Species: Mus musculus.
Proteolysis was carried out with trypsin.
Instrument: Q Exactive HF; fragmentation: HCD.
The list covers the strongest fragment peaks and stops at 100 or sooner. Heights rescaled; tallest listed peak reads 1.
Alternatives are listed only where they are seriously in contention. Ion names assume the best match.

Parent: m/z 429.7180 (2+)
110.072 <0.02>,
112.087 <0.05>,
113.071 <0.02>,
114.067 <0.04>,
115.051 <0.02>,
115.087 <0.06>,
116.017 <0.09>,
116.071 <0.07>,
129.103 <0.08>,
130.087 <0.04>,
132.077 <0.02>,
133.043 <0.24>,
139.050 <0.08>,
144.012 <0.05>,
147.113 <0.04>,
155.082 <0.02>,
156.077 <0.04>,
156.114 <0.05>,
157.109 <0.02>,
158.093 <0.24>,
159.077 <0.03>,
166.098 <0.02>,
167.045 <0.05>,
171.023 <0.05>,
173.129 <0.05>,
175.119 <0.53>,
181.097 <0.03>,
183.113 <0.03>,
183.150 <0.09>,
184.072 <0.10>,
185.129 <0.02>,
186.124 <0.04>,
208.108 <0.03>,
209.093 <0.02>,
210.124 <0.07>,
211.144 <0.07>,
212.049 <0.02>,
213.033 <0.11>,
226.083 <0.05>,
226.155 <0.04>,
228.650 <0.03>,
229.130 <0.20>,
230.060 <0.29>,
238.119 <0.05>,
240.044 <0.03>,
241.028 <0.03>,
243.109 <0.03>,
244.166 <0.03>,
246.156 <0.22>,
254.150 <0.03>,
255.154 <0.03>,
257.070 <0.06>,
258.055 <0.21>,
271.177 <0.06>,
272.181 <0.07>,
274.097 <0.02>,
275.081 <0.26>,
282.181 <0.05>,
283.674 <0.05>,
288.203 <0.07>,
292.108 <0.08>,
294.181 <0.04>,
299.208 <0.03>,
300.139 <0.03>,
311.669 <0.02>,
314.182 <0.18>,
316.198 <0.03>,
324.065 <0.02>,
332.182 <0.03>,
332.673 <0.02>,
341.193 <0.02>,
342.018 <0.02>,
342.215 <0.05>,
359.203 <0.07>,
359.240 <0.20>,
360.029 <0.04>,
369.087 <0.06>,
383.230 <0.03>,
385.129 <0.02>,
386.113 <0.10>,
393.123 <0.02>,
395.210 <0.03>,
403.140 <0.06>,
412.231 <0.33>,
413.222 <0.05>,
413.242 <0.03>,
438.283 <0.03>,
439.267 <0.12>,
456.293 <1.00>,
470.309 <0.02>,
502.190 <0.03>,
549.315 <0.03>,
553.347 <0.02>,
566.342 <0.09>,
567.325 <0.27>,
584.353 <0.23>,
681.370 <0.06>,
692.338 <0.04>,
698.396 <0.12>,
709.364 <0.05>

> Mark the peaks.
mz,ion
175.119,y1 +R
246.156,y2 +A
359.240,y3 +L
456.293,y4 +P
228.650,y4^2
584.353,y5 +Q
698.396,y6 +N
275.081,b2 +C(cam)N
403.140,b3 +Q
157.109,y1-18
158.093,y1-17
229.130,y2-17
342.215,y3-17
438.283,y4-18
439.267,y4-17
567.325,y5-17
681.370,y6-17
257.070,b2-18
258.055,b2-17
385.129,b3-18
386.113,b3-17
133.043,a1
183.150,int. PL-28
185.129,int. LA
211.144,int. PL
243.109,int. NQ
282.181,int. PLA
112.087,imm(R-17)

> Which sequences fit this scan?
C(cam)NQPLAR
Confidence: secure, 99%
Other contenders: none